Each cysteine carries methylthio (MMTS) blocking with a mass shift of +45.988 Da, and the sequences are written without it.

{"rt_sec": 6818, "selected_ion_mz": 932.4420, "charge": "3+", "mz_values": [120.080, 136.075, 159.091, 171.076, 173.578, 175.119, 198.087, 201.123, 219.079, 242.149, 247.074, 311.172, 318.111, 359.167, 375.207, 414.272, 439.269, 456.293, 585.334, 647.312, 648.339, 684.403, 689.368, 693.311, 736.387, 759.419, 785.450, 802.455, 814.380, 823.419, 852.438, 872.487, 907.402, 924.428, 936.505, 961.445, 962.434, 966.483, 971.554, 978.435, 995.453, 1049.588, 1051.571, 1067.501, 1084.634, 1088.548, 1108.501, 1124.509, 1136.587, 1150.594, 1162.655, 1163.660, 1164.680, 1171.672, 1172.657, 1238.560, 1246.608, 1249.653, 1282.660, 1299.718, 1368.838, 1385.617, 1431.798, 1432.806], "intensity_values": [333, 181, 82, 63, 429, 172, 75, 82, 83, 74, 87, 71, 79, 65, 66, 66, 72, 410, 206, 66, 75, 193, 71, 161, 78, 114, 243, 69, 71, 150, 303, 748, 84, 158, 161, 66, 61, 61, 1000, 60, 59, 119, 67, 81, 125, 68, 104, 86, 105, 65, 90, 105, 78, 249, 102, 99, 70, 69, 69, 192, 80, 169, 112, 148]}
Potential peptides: {"FGDIHVYEFYASTEGNIGFVNYPR": "90%"}
Monoisotopic mass: 2794.3027 Da
Share of listed intensity explained: 16%
Measured neutral mass: 2794.304 Da
Order not fixed by the main ion series: F1-E8, Y10-E14, G15-I17, G18-F19, V20-P23
Annotation:
120.080 F immonium
136.075 Y immonium
175.119 y1
648.339 y5
814.380 b7-18
852.438 y7
907.402 b16-17^2
961.445 b8
1108.501 b9
1136.587 y10
Likely also present: VFQSNANYAENFIQSIVSTVEPALR (3+), giving y4 456.293, y5 585.334, b6 647.312, y6 684.403, y7 785.450, y8 872.487, y9 971.554, b9 995.453, y10 1084.634, y11 1171.672, b12 1385.617

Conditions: The sample was taken from Mus musculus. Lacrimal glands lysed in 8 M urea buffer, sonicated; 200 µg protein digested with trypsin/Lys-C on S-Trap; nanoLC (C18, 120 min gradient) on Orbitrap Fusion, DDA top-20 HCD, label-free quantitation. Experimental condition: material: lacrimal gland; strain: NOR/LtJ (NOD-derived); health: Sjögren's disease model (dry eye); time: 38 weeks of age; extract: urea lysate, S-Trap tryptic digest. Digestion enzyme: trypsin. MS instrument: Orbitrap Fusion ETD | fragmentation: HCD.